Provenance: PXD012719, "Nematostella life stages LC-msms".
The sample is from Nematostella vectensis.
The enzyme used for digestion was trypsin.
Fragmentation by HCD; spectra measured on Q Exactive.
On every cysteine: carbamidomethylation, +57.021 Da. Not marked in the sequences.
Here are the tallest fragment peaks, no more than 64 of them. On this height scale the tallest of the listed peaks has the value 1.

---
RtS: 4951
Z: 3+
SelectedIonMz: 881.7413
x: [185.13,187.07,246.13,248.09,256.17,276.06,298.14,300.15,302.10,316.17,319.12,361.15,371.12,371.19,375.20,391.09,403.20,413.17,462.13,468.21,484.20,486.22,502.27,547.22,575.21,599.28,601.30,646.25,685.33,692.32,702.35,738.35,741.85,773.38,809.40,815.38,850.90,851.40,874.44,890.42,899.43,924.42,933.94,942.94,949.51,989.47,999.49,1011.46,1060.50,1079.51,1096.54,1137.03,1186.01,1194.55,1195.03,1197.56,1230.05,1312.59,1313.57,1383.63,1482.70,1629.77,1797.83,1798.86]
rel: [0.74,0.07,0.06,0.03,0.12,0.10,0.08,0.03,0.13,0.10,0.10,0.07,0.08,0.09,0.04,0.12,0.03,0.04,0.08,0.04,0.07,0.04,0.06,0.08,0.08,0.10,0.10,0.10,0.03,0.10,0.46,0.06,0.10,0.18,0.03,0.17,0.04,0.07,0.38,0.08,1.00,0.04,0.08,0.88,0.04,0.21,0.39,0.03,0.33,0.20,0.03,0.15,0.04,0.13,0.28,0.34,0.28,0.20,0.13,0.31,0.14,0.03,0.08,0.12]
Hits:
1) AIADDCLSPAFVAN[+0.9840]HADTAPNSTQR | high, 99%
PTMs: deamidation on N14; Formula: C110H171N33O41S; Mass error: -0.4 ppm; Share of listed intensity explained: 83%; Bond coverage: 18 of 24; Source protein: Programmed cell death protein 4 (NEMVEDRAFT_v1g233387, A7SMV1); Protein positions: 245-269; Species: Nematostella vectensis
Peak identities: 185.13 is b2; 187.07 is AD internal; 256.17 is b3; 276.06 is DC internal; 300.15 is IAD internal; 302.10 is ADD internal; 316.17 is PAF internal; 361.15 is CLS internal; 371.19 is b4; 391.09 is DDC internal; 403.20 is SPAF internal; 462.13 is ADDC internal; 468.21 is b5-H2O; 486.22 is b5; 599.28 is y11 2+; 601.30 is PAFVAN[+0.9840] internal; 646.25 is b6; 685.33 is y6-NH3; 692.32 is y13 2+; 702.35 is y6; 741.85 is y14 2+; 773.38 is y7; 815.38 is y15 2+; 850.90 is y16 2+; 851.40 is y16 2+ isotope; 874.44 is y8; 890.42 is y17-H2O 2+; 899.43 is y17 2+; 933.94 is y18-H2O 2+; 942.94 is y18 2+; 989.47 is y9; 999.49 is y19 2+; 1060.50 is y10; 1079.51 is y20 2+; 1137.03 is y21 2+; 1186.01 is y22-NH3 2+; 1197.56 is y11; 1230.05 is y23 2+; 1312.59 is y12; 1383.63 is y13; 1482.70 is y14; 1629.77 is y15